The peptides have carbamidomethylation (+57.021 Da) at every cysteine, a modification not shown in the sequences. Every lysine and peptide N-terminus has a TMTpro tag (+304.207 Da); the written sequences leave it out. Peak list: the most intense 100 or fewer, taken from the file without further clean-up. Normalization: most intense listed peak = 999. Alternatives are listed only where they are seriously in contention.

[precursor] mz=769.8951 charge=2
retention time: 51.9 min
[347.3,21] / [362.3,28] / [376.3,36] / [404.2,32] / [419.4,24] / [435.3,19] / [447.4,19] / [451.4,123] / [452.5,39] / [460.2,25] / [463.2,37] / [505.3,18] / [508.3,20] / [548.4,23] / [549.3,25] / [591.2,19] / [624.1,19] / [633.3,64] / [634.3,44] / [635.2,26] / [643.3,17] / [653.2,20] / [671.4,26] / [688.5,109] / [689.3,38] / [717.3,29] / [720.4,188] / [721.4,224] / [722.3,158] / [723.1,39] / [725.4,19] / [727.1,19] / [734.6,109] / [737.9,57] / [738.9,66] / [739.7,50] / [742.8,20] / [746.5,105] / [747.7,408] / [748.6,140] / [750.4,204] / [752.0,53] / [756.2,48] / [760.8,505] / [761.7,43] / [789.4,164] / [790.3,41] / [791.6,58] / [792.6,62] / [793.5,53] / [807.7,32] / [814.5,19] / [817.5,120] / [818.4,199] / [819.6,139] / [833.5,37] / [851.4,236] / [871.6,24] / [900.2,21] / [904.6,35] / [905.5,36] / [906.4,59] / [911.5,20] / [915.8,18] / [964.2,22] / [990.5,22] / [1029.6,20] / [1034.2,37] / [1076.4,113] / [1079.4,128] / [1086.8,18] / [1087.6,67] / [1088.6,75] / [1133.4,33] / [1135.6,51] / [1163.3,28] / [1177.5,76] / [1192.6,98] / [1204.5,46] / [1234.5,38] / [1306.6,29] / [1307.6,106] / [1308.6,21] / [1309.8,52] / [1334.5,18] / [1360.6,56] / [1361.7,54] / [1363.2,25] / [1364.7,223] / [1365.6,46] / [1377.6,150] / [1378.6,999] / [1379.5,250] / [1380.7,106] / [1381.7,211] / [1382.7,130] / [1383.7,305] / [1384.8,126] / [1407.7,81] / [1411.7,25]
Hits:
1. GTGTETPMIGDR (0.99)
Molecular formula: C57[13C]7H108N16[15N]2O23S; Matched intensity: 25%; Protein: Peptidyl-prolyl cis-trans isomerase FKBP4 (Fkbp4, P30416); Position in protein: 41-52; Organism: Mus musculus; Neutral mass: 1537.776 Da; Termini: one end was not made by the enzyme
Fragment matches: y3 (347.3), b1 (362.3), a2 (435.3), y4 (460.2), b2 (463.2), y5 (591.2), y6-17 (671.4), y6 (688.5), y6 iso1 (689.3), b5 (750.4), prec-18^2+ (760.8), y7 (789.4), y7 iso1 (790.3), b6 (851.4), y10 (1076.4), b8 (1079.4), y11 (1177.5), b9 (1192.6), b11 (1364.7), b11 iso1 (1365.6)

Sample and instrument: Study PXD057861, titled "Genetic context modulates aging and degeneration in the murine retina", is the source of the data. The sample was prepared from Mus musculus. Conditions of this sample: material: retina; mixed conditions: nine mouse strains at 4, 12 and 18 months, both sexes, plus pooled carrier channel. Peptides were produced with trypsin as the protease. Fragmentation was carried out by CID, with Orbitrap Eclipse as the instrument. MS2 resolution: low (0.5 m/z tolerance).